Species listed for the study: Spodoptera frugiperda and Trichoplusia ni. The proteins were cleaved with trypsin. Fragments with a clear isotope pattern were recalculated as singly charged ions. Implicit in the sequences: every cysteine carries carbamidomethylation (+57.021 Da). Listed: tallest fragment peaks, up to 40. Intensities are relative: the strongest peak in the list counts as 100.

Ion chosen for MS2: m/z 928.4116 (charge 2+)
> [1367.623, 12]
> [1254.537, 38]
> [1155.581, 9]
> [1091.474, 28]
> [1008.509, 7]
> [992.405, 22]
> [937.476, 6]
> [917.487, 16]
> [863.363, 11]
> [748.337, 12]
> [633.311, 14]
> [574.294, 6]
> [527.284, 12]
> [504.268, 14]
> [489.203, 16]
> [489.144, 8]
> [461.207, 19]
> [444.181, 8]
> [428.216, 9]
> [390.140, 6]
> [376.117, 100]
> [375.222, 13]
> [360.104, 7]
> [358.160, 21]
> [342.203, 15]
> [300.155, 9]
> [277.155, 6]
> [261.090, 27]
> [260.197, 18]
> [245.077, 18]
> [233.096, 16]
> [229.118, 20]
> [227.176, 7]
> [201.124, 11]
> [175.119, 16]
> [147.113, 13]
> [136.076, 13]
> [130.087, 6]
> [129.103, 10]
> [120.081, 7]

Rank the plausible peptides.
MEDLLYVEDDEEDLK [99%]

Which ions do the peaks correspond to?
376.117 b3, 1254.537 y10, 1091.474 y9, 261.090 b2, 992.405 y8, 358.160 EDL internal, 229.118 DL internal, 461.207 a4, 245.077 ED internal, 260.197 y2, 233.096 a2, 489.203 b4, 342.203 DLL internal, 633.311 y5, 504.268 y4, 375.222 y3, 136.076 Imm-Y, 147.113 y1, 748.337 y6, 1367.623 y11, 863.363 y7, 201.124 DL-CO internal, 129.103 y1-H2O, 489.144 EDDE internal, 360.104 EDD internal, 227.176 LL internal, 277.155 LY internal, 130.087 y1-NH3

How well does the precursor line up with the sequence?
Since the calculated m/z is 928.4113, the error works out to +0.3 ppm.

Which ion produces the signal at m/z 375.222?
The ion at m/z 375.222 is y3, corresponding to the last 3 residues (DLK), charge 1+.

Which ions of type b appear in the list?
b2, b3 and b4.